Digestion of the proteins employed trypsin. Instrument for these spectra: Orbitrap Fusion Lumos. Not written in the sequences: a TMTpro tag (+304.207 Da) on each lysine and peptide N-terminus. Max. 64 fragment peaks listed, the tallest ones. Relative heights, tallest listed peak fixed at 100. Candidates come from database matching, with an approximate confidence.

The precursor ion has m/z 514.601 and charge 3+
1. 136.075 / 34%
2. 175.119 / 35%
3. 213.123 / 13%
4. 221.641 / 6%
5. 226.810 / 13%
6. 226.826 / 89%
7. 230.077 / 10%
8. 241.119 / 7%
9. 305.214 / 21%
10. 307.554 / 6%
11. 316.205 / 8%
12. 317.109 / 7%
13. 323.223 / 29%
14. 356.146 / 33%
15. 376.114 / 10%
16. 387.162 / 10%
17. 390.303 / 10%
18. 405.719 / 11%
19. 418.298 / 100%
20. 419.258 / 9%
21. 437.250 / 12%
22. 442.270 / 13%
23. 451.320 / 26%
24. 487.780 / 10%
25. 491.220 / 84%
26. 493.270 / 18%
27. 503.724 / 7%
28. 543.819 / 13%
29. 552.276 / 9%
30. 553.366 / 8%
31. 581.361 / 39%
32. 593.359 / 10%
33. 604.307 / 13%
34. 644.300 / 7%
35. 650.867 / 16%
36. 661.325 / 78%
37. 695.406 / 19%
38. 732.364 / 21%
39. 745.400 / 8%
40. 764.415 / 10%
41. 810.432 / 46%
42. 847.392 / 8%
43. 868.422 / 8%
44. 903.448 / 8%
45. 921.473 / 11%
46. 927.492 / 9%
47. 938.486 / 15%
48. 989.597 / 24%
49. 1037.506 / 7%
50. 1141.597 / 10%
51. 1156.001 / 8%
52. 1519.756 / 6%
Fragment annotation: 175.12: y1 +R; 491.22: y4 +SND; 604.31: y5 +I; 661.33: y6 +G; 732.36: y7 +A; 847.39: y8 +D; 418.30: b1 +L; 581.36: b2 +Y; 695.41: b3 +N; 810.43: b4 +D; 938.49: b6 +AG; 387.16: y3-NH3; 644.30: y6-NH3; 390.30: a1; 553.37: a2; 230.08: internal-ND; 317.11: internal-SND; 136.08: Y immonium; 305.21: intact tag
First choice: LYNDAGISNDR (confident, 99%)
Intensity explained: 54%
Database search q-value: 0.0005
Stretches of unproven order: S8-D10